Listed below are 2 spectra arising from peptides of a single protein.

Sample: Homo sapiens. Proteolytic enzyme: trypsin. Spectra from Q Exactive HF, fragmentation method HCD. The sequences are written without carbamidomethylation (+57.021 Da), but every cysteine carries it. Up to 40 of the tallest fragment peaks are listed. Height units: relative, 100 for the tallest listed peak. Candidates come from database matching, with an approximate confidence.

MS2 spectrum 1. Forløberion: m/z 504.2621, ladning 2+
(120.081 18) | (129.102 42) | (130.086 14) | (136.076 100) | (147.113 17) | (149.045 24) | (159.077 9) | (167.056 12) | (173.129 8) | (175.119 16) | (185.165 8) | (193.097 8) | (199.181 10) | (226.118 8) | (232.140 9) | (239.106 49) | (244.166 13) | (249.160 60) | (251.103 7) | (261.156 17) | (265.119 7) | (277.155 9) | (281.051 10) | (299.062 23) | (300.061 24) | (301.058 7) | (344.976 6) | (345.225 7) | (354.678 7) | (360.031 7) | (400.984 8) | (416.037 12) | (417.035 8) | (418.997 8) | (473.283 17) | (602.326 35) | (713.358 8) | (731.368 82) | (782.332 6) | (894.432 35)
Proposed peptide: LYEEQLGR, 99%
Peak assignments:
- imm. Y, 136.076
- y1, 175.119
- y2, 232.140
- a2, 249.160
- b2, 277.155
- y3, 345.225
- y4, 473.283
- y5, 602.326
- y6-H2O, 713.358
- y6, 731.368
- y7, 894.432

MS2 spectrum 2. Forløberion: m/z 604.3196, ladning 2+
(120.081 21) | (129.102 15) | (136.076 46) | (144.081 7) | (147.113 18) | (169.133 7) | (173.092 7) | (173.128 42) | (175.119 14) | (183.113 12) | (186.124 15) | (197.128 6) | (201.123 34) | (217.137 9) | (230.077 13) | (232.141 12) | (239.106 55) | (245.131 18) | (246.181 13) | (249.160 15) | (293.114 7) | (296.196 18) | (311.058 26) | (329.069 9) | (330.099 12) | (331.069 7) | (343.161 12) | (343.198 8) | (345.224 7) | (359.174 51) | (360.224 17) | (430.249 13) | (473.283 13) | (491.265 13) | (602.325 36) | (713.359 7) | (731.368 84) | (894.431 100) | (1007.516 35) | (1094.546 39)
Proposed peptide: LSLYEEQLGR, 99%
Peak assignments:
- imm. Y, 136.076
- a2, 173.128
- y1, 175.119
- b2-H2O, 183.113
- b2, 201.123
- y2, 232.141
- int YE, 293.114
- b3-H2O, 296.196
- y3, 345.224
- y4, 473.283
- y5, 602.325
- y6-H2O, 713.359
- y6, 731.368
- y7, 894.431
- y8, 1007.516
- y9, 1094.546

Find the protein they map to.
Spermine synthase (SMS, P52788).

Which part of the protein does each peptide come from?
LSLYEEQLGR (325-334), LYEEQLGR (327-334).

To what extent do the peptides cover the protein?
Of the 366 residues in the protein, the peptides cover 10, or 3%.